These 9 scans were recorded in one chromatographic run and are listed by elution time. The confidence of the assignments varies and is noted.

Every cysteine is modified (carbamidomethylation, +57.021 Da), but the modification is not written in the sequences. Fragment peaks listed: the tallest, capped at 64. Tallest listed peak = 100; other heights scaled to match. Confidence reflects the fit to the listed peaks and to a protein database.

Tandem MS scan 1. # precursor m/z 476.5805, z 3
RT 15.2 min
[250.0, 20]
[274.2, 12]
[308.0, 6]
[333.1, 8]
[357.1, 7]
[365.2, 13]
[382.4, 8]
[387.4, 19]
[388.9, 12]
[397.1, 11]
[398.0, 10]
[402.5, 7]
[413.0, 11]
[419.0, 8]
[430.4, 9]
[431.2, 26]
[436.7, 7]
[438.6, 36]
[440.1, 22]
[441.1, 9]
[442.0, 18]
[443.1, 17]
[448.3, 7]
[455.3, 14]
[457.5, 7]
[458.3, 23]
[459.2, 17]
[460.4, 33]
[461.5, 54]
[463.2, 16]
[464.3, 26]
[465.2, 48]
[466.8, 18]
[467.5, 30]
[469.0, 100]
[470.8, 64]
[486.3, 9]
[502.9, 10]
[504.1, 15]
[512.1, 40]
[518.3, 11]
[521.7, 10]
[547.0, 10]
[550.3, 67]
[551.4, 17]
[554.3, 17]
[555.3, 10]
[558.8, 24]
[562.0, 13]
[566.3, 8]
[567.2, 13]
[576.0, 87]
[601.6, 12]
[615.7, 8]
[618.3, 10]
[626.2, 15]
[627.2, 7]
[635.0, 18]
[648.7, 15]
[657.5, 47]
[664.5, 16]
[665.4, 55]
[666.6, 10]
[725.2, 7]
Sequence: NYKNDKN(deam)YLVR
Chance of being right: 0.98
Observed mass: 1426.720 Da
Annotated peaks: {"y2": 274.2, "y3": 387.4, "y4": 550.3, "y5": 665.4, "y5++": 333.1, "y6++": 397.1, "y8++": 512.1, "y9++": 576.0, "y10++": 657.5, "y10+++": 438.6, "b6++": 382.4, "b7++": 440.1, "precursor-H2O+++": 470.8, "y4 iso1": 551.4}

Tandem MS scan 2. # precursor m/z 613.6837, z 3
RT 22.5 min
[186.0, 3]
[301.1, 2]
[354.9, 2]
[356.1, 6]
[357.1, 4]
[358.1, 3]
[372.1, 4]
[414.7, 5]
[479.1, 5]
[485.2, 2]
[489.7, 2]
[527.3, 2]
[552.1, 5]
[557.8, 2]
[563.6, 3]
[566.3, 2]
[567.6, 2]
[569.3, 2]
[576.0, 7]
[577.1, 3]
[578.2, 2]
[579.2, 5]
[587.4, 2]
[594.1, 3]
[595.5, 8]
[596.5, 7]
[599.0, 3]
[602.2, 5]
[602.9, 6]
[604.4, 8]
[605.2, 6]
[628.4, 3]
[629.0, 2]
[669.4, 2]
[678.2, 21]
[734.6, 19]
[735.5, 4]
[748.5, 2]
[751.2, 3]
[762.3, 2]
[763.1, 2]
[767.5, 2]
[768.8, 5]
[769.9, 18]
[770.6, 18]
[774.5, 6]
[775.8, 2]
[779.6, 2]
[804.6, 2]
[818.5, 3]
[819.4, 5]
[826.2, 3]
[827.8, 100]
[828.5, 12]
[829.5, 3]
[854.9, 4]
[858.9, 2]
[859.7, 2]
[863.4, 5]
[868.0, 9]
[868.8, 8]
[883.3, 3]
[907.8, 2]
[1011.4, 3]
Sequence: NADAIVNGKKPVSS(fo)LGIK
Chance of being right: 0.55
Runners-up: NADAIVNGKKPVS(fo)SLGIK (0.25)
Observed mass: 1838.029 Da
Annotated peaks (top candidate): {"y12++": 628.4, "y13++": 678.2, "y14++": 734.6, "y15++": 769.9, "y16++": 827.8, "b2": 186.0, "b3": 301.1, "b4": 372.1, "b5": 485.2, "b12++": 604.4}

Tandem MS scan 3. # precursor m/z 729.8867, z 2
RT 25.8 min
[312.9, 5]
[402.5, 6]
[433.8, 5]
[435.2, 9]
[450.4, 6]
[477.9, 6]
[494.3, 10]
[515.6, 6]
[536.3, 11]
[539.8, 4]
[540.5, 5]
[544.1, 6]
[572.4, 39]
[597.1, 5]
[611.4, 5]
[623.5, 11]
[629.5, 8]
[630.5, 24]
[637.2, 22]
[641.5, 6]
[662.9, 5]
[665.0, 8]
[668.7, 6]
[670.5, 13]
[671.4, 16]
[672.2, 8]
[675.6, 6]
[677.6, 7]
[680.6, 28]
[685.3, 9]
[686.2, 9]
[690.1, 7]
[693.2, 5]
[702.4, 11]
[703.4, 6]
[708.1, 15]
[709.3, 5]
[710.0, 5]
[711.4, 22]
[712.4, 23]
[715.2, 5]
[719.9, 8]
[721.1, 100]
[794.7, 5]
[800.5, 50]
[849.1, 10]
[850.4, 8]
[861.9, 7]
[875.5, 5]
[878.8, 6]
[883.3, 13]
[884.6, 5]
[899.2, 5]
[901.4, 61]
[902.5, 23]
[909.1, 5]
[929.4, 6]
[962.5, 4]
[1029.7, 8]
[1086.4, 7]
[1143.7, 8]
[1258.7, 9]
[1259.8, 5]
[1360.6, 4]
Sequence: VTN(deam)GGKTYTFTLR
Chance of being right: 0.98
Observed mass: 1457.759 Da
Annotated peaks: {"y4": 536.3, "y5": 637.2, "y6": 800.5, "y7": 901.4, "y8": 1029.7, "y10": 1143.7, "y10++": 572.4, "y11": 1258.7, "y12++": 680.6, "y7-H2O": 883.3, "y12-H2O++": 671.4, "precursor-H2O++": 721.1, "y7 iso1": 902.5, "y11 iso1": 1259.8}

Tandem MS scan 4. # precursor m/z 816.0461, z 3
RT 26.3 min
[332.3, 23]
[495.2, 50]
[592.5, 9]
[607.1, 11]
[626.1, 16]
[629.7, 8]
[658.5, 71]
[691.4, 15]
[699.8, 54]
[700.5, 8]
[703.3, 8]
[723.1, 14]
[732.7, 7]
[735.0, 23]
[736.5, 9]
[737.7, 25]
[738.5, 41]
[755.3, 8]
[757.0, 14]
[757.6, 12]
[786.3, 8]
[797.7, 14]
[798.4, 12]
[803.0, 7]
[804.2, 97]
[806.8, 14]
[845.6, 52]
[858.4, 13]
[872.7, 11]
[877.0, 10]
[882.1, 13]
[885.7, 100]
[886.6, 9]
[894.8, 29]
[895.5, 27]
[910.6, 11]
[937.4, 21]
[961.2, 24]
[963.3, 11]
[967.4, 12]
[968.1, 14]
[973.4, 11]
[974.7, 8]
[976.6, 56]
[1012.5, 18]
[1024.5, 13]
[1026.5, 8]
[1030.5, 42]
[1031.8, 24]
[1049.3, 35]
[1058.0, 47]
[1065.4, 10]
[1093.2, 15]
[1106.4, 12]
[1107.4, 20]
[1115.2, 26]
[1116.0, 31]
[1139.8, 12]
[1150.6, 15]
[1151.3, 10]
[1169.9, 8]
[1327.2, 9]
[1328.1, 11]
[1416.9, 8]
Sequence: NTPAGNAPS(fo)VGTYSAGDTVYYNAK
Chance of being right: 0.85
Observed mass: 2445.116 Da
Annotated peaks: {"y3": 332.3, "y4": 495.2, "y5": 658.5, "y6": 757.6, "y7": 858.4, "y8": 973.4, "y9": 1030.5, "y14++": 755.3, "y22++": 1116.0, "b10": 937.4, "b13++": 629.7, "b16++": 737.7, "b18++": 845.6, "b19++": 894.8, "b20++": 976.6, "b21++": 1058.0, "b22++": 1115.2, "b23++": 1150.6, "y9-H2O": 1012.5, "b15-H2O++": 699.8, "b20-H2O++": 967.4, "b21-H2O++": 1049.3}

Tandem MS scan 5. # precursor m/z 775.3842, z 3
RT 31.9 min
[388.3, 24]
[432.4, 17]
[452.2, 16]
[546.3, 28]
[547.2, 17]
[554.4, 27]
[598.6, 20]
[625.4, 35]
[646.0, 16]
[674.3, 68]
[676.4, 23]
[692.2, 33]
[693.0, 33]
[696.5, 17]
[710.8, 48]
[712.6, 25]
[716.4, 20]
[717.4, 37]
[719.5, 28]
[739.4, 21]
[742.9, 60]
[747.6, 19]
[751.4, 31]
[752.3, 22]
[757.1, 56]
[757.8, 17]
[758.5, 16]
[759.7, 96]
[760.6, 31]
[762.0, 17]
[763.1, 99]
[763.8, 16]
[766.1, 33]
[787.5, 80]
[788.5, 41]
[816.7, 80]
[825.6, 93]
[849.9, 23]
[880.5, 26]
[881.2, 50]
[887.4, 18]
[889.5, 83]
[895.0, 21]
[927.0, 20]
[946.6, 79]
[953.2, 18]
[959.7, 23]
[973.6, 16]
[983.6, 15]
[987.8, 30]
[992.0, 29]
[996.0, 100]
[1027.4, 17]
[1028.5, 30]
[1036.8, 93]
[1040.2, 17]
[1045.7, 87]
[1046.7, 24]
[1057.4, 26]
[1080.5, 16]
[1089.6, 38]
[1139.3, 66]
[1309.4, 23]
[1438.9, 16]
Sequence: KQIWDNDM(ox)SDSTVLQNVVSK via the M+1 peak
Chance of being right: 0.90
Observed mass: 2323.131 Da (M+1 peak)
Annotated peaks: {"y4": 432.4, "y5": 546.3, "y6": 674.3, "y7": 787.5, "y9": 987.8, "y13++": 712.6, "b10++": 625.4, "b12++": 719.5, "b14++": 825.6, "b15++": 889.5, "b16++": 946.6, "b17++": 996.0, "b18++": 1045.7, "b15-H2O++": 880.5, "y7 iso1": 788.5}

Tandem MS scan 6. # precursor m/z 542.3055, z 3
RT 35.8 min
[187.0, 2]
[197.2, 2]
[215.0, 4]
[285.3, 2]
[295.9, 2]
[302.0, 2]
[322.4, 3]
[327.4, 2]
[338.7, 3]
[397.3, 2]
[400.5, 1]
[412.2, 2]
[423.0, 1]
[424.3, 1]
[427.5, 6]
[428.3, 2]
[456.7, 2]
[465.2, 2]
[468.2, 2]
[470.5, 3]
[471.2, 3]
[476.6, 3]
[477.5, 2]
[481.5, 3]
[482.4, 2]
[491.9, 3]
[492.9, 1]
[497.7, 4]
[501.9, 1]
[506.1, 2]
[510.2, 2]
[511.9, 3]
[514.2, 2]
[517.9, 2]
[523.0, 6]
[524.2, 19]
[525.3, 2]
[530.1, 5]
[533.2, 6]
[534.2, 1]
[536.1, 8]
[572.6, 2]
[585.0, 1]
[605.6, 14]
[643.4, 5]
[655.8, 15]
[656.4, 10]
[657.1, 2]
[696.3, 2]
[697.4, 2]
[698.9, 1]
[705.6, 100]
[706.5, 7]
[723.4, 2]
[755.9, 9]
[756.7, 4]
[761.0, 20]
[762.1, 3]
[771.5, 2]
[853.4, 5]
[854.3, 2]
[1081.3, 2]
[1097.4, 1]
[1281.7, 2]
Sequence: LTVTLDKPIAYFDK via the M+1 peak
Chance of being right: 0.99
Observed mass: 1623.895 Da (M+1 peak)
Annotated peaks: {"y7": 853.4, "y7++": 427.5, "y10++": 605.6, "y11++": 655.8, "y12++": 705.6, "y13++": 755.9, "b2": 215.0, "b7": 771.5, "b2-H2O": 197.2, "precursor-H2O+++": 536.1, "y7 iso1": 854.3}

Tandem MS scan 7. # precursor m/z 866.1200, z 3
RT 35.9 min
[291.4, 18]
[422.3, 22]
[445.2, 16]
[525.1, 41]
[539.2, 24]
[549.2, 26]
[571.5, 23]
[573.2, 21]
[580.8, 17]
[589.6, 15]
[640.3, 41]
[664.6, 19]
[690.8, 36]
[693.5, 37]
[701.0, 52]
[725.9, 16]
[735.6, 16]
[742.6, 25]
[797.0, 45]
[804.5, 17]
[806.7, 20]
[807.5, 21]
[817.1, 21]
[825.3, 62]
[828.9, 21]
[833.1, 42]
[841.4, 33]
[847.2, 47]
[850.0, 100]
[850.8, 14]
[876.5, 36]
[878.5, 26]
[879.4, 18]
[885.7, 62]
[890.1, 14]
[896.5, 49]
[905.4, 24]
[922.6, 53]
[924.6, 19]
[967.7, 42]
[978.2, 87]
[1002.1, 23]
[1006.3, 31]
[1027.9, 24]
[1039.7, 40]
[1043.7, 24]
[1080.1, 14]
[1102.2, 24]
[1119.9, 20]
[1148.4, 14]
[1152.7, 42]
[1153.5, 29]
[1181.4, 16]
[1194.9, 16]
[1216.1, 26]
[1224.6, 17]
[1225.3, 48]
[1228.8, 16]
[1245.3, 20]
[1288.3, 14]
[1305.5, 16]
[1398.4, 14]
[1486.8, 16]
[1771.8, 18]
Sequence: VTTVRENILCGGLDVAAGQTFTGSK via the M+2 peak
Chance of being right: 0.90
Observed mass: 2595.338 Da (M+2 peak)
Annotated peaks: {"y3": 291.4, "y5": 539.2, "y6": 640.3, "y8": 825.3, "y9": 896.5, "y10": 967.7, "y17++": 841.4, "b16++": 850.0, "b17++": 885.7, "b19++": 978.2, "b21++": 1102.2, "b22++": 1152.7, "b24++": 1224.6, "y8-H2O": 807.5, "y9-H2O": 878.5, "b17-H2O++": 876.5, "b18-NH3++ or b18-H2O++": 905.4, "y12 or b23++": 1181.4, "b24-NH3++ or b24-H2O++": 1216.1, "y9-H2O iso1": 879.4}

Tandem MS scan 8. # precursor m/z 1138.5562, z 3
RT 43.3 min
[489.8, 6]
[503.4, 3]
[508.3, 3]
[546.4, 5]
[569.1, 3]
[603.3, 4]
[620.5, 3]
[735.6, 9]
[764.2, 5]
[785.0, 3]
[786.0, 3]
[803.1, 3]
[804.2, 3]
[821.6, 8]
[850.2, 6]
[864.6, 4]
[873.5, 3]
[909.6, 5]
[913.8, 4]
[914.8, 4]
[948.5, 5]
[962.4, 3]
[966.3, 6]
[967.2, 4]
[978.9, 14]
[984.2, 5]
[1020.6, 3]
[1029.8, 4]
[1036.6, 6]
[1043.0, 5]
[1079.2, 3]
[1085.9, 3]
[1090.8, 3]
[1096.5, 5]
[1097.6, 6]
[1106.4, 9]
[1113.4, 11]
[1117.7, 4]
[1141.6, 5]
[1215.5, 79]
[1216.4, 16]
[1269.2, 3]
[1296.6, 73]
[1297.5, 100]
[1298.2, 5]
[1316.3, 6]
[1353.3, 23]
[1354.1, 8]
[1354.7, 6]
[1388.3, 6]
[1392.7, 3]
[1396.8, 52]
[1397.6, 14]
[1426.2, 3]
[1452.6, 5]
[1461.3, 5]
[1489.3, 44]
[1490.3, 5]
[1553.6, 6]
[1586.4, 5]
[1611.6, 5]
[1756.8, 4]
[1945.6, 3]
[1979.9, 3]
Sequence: GSYQGQSIYFPTQEWNGSQYITIQDAFRK via the M+1 peak
Chance of being right: 0.75
Runners-up: GSYQGQSIYFPTQEWN(deam)GSQYITIQDAFRK (0.10)
Observed mass: 3412.647 Da (M+1 peak)
Annotated peaks (top candidate): {"y8++": 489.8, "y9++": 546.4, "y12++": 735.6, "y16++": 978.9, "y19++": 1141.6, "y20++": 1215.5, "y21++": 1296.6, "y22++": 1353.3, "y23++": 1396.8, "y25++": 1489.3, "y26++": 1553.6, "b6-H2O": 603.3, "b14-H2O++": 785.0, "b23-H2O++": 1316.3, "b10-H2O or y28-H2O+++": 1113.4}

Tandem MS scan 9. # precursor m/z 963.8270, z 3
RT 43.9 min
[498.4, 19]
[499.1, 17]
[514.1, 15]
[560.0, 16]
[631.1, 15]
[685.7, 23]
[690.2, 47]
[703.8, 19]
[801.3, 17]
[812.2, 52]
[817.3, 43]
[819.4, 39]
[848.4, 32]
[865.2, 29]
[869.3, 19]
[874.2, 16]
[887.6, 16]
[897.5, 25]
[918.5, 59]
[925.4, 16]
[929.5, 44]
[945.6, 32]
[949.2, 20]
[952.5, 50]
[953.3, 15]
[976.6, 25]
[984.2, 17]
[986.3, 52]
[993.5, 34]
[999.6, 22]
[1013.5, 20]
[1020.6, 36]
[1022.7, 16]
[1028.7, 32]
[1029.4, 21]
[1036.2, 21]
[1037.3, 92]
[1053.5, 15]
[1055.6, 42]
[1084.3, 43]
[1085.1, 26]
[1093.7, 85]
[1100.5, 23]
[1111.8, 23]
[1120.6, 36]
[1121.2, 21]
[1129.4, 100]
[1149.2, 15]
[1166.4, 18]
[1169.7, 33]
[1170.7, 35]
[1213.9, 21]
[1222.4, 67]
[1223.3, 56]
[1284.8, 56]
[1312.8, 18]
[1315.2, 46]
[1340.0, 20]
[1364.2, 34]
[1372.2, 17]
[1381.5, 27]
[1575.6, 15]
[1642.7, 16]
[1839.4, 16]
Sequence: SGDSVWAIAQKFNTTIN(deam)HVETTNNIK
Chance of being right: 0.40
Runners-up: SGDSVWAIAQKFN(deam)TTINHVETTNNIK (0.30); SGDSVWAIAQKFNTTINHVETTNNIK via the M+1 peak (0.10); SGDSVWAIAQ(deam)KFNTTINHVETTNNIK (0.10)
Observed mass: 2888.459 Da
Annotated peaks (top candidate): {"y6": 690.2, "y7": 819.4, "y8": 918.5, "y9": 1055.6, "y10": 1170.7, "y15++": 874.2, "y20++": 1129.4, "y21++": 1222.4, "y22+++": 848.4, "b18++": 986.3, "b19++": 1036.2, "b20++": 1100.5, "b25++": 1372.2, "y15-H2O++": 865.2, "y7-H2O or b22+++": 801.3}

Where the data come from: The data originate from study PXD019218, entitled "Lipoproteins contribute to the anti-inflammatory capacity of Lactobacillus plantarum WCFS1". Sample origin: Lactiplantibacillus plantarum WCFS1. Experimental condition: strain: WCFS1; material: culture supernatant proteins; medium: chemically defined medium; extract: TCA precipitation, SDS-PAGE gel slices; genotype: lgt deletion mutant; fraction: gel slice 1. The peptides come from proteins digested with trypsin. The instrument in this experiment was LTQ Orbitrap; ions were fragmented by CID. Fragments were measured at unit resolution, so match them within 0.5 m/z.